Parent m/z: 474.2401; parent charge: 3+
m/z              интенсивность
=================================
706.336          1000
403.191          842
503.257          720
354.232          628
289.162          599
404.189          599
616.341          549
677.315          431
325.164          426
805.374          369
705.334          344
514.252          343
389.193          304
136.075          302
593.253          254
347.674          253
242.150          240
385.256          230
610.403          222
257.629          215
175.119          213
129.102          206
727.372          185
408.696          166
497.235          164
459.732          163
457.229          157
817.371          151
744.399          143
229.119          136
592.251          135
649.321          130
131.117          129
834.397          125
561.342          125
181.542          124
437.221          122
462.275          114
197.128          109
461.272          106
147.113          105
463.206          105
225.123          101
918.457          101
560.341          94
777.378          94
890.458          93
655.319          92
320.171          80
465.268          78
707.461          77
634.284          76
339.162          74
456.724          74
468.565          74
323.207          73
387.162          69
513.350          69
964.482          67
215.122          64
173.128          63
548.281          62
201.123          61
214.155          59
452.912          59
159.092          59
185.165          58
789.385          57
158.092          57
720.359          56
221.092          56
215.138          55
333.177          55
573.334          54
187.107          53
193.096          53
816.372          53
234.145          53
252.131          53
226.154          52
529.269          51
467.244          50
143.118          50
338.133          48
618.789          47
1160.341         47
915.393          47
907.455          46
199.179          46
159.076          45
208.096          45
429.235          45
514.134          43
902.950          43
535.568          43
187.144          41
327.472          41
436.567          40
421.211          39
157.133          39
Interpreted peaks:
| m/z | ion |
|---|---|
| 175.119 | y_1 +R |
| 289.162 | y_3 +GG |
| 404.189 | y_4 +D |
| 503.257 | y_5 +V |
| 252.131 | y_5++ |
| 616.341 | y_6 +L |
| 744.399 | y_7 +Q |
| 907.455 | y_8 +Y |
| 964.482 | y_9 +G |
| 320.171 | b_2 +RY |
| 457.229 | b_3 +H |
| 229.119 | b_3++ |
| 514.252 | b_4 +G |
| 257.629 | b_4++ |
| 677.315 | b_5 +Y |
| 339.162 | b_5++ |
| 805.374 | b_6 +Q |
| 403.191 | b_6++ |
| 918.457 | b_7 +L |
| 459.732 | b_7++ |
| 158.092 | y_1-NH3 |
| 387.162 | y_4-NH3 |
| 727.372 | y_7-NH3 |
| 429.235 | a_3 |
| 649.321 | a_5 |
| 777.378 | a_6 |
| 890.458 | a_7 |
| 468.565 | p-NH3+++ |
| 193.096 | internal-GY-CO |
| 214.155 | internal-QL-CO |
| 221.092 | internal-GY |
| 242.150 | internal-QL |
| 136.075 | imm Y |
Best match: RYHGYQLVDGGR
Conf.: 99%
Modified residues: none
Calculated mass: 1419.7007 Da
Explained intensity: 48%
Bond coverage: 9 of 11
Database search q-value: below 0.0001
Protein: Transcriptional adapter 2-beta (TADA2B, Q86TJ2)
Residues: 47-58
Species: Homo sapiens

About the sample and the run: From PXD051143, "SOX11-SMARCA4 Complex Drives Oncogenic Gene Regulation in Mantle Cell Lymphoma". Sample origin: Homo sapiens. Sample conditions: strain: JVM2; material: nuclear protein extract; genotype: BioID2-SOX11 fusion; treatment: doxycycline 0.1 ug/mL and biotin 50 uM; time: 24 h; extract: streptavidin pull-down of biotinylated proteins. The protein sample was treated with trypsin for digestion. Instrument used: Orbitrap Fusion Lumos. Fragmentation used: HCD.